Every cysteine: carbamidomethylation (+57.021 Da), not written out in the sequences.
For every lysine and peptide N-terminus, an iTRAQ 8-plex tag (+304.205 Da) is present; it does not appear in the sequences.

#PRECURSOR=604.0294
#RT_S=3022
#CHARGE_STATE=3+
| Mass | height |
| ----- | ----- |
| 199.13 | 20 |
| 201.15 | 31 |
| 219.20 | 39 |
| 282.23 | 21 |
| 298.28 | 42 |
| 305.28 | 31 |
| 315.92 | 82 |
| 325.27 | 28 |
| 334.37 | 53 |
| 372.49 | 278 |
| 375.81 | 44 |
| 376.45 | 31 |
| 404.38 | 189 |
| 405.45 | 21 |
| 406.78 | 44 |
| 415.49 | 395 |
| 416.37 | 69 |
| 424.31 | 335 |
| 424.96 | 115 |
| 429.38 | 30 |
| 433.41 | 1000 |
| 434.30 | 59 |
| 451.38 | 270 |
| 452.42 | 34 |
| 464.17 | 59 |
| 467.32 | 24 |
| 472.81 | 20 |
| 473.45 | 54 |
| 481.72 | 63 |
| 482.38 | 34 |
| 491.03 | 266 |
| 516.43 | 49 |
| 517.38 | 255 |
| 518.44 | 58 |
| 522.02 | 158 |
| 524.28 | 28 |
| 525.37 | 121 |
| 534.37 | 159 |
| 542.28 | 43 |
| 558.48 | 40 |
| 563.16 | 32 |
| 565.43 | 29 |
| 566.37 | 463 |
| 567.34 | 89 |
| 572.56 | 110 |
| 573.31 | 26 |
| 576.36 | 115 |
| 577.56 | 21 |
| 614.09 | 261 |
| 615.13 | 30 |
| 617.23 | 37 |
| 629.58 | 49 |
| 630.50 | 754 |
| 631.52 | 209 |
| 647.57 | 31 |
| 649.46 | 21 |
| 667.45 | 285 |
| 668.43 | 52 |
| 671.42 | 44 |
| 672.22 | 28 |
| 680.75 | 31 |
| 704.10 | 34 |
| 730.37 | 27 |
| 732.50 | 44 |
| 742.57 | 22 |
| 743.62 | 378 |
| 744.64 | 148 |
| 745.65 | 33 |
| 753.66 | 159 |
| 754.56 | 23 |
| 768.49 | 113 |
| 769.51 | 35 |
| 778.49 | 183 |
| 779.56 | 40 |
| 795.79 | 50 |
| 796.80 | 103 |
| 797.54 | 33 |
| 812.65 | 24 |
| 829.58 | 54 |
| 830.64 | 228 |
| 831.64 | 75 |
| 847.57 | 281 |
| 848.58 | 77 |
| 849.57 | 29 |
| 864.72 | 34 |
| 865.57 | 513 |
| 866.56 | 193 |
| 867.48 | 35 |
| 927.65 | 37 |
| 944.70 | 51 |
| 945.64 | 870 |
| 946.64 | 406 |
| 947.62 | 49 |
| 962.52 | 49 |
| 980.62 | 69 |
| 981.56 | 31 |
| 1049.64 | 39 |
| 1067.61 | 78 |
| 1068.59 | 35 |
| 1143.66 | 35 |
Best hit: VLLISDPTTDK (very high)
PTMs: only the fixed ones | Chemical formula: C67[13C]14H140N18[15N]2O25 | Explained intensity: 76% | Protein match: Insulin-degrading enzyme (Ide, P35559) | Location: 75-85 | Order taken from the database: none
Annotated peaks:
| m/z | ion |
|---|---|
| 433.41 | y5++ or y1-H2O |
| 945.64 | b6 |
| 630.50 | b3 |
| 865.57 | y5 |
| 566.37 | y2 |
| 946.64 | b6 13C |
| 743.62 | b4 |
| 424.31 | y5-H2O++ |
| 667.45 | y3 |
| 847.57 | y5-H2O |
| 372.49 | b4++ |
| 451.38 | y1 |
| 491.03 | y6++ |
| 614.09 | b9-H2O++ |
| 517.38 | b2 |
| 830.64 | b5 |
| 631.52 | b3 13C |
| 866.56 | y5 13C |
| 404.38 | b1 |
| 534.37 | y7++ |
| 522.02 | b7++ |
| 744.64 | b4 13C |
| 525.37 | y7-H2O++ |
| 768.49 | y4 |
| 572.56 | b8++ |
| 567.34 | y2 13C |
| 315.92 | b3++ |
| 1067.61 | y7 |
| 848.58 | y5-H2O 13C |
| 831.64 | b5 13C |
| 980.62 | y6 |
| 518.44 | b2 13C |
| 668.43 | y3 13C |
| 927.65 | b6-H2O |
| 1143.66 | b8 |
| 1068.59 | y7 13C |
| 769.51 | y4 13C |
| 452.42 | y1 13C |
| 704.10 | y10++ |
| 647.57 | y9++ |
| 981.56 | y6 13C |
| 812.65 | b5-H2O |
| 649.46 | y3-H2O |
| 405.45 | b1 13C |

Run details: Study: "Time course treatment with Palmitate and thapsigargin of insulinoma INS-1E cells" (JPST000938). The biological material was derived from Rattus rattus. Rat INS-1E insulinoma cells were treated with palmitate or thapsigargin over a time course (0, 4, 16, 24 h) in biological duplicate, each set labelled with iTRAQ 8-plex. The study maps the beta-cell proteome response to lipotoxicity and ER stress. Sample conditions: material: INS-1E insulinoma cells; strain: INS-1E. Digestion was done with trypsin. Measured on LTQ Orbitrap Velos (CID). Fragments were measured at unit resolution, so match them within 0.5 m/z.